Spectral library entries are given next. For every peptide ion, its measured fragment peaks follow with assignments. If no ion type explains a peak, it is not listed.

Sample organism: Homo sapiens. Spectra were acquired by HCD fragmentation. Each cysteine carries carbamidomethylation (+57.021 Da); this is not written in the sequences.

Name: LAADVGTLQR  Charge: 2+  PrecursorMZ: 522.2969
115.088 | 0.013 internal-AA-CO
143.082 | 0.029 internal-AA
157.134 | 0.460 a2
159.077 | 0.011 internal-GT
175.119 | 0.092 y1
185.129 | 0.584 b2
187.072 | 0.032 internal-AD
256.166 | 0.097 b3
258.110 | 0.078 internal-AAD
303.179 | 0.049 y2
337.204 | 0.011 y6++
353.181 | 0.010 b4-H2O
357.179 | 0.053 internal-AADV
371.193 | 0.170 b4
416.264 | 0.061 y3
442.268 | 0.058 a5
470.262 | 0.034 b5
517.311 | 0.105 y4
556.324 | 0.050 y5-H2O
557.311 | 0.016 y5-NH3
574.333 | 0.991 y5
655.386 | 0.024 y6-H2O
656.378 | 0.012 y6-NH3
673.401 | 0.542 y6
770.417 | 0.015 y7-H2O
788.429 | 0.482 y7
841.460 | 0.037 y8-H2O
859.466 | 1.000 y8
930.505 | 0.337 y9
Estimated probability: 0.99

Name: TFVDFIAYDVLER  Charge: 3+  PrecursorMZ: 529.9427
120.081 | 0.385 imm F
136.075 | 1.000 imm Y
158.093 | 0.033 y1-NH3
175.118 | 0.341 y1
187.107 | 0.033 internal-VD-CO
207.112 | 0.162 internal-AY-CO
215.103 | 0.066 internal-VD
221.128 | 0.425 a2
231.113 | 0.033 b2-H2O
235.107 | 0.114 internal-AY
249.122 | 0.215 b2
251.100 | 0.034 internal-YD-CO
261.159 | 0.031 internal-FI
263.102 | 0.110 internal-DF
279.097 | 0.068 internal-YD
287.134 | 0.046 y2-NH3
304.161 | 0.119 y2
362.171 | 0.147 internal-FVD
376.183 | 0.033 internal-DFI
400.219 | 0.033 y3-NH3
417.245 | 0.375 y3
445.207 | 0.058 b4-H2O
463.217 | 0.128 b4
516.313 | 0.485 y4
592.276 | 0.063 b5-H2O
610.286 | 0.179 b5
631.340 | 0.718 y5
723.366 | 0.043 b6
794.402 | 0.505 b7
865.436 | 0.470 y7
Estimated probability: 0.98

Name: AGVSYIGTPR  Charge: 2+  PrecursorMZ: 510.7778
129.066 | 0.043 b2
129.102 | 0.064 internal-GV-CO
136.076 | 0.077 imm Y
157.097 | 0.020 internal-GV
175.119 | 0.074 y1
187.108 | 0.072 internal-VS
200.140 | 0.030 a3
223.108 | 0.099 internal-SY-CO
226.118 | 0.039 internal-GVS-H2O
228.134 | 0.119 b3
244.129 | 0.054 internal-GVS
249.160 | 0.031 internal-YI-CO
251.102 | 0.065 internal-SY
255.145 | 0.112 y2-NH3
272.172 | 0.118 y2
277.154 | 0.023 internal-YI
297.155 | 0.070 b4-H2O
315.166 | 0.089 b4
373.219 | 0.056 y3
412.231 | 0.106 y4-H2O
430.241 | 0.661 y4
450.234 | 0.057 a5
460.219 | 0.057 b5-H2O
478.231 | 0.039 b5
501.773 | 0.029 prec-H2O++
525.318 | 0.033 y5-H2O
543.325 | 0.625 y5
706.388 | 0.467 y6
775.408 | 0.077 y7-H2O
793.420 | 1.000 y7
892.485 | 0.038 y8
949.513 | 0.033 y9
Estimated probability: 0.99

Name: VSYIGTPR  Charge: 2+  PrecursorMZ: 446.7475
136.076 | 0.723 imm Y
159.113 | 0.217 a2
169.097 | 0.023 b2-H2O
175.119 | 0.048 y1
187.108 | 0.176 b2
223.108 | 0.108 internal-SY-CO
249.160 | 0.296 internal-YI-CO
251.103 | 0.057 internal-SY
255.145 | 0.137 y2-NH3
272.172 | 0.072 y2
277.154 | 0.049 internal-YI
332.160 | 0.240 b3-H2O
350.171 | 0.065 b3
353.696 | 0.017 y6++
373.219 | 0.038 y3
412.230 | 0.183 y4-H2O
430.241 | 1.000 y4
525.311 | 0.034 y5-H2O
543.325 | 0.611 y5
688.378 | 0.040 y6-H2O
706.388 | 0.645 y6
775.409 | 0.077 y7-H2O
793.420 | 0.570 y7
Estimated probability: 0.99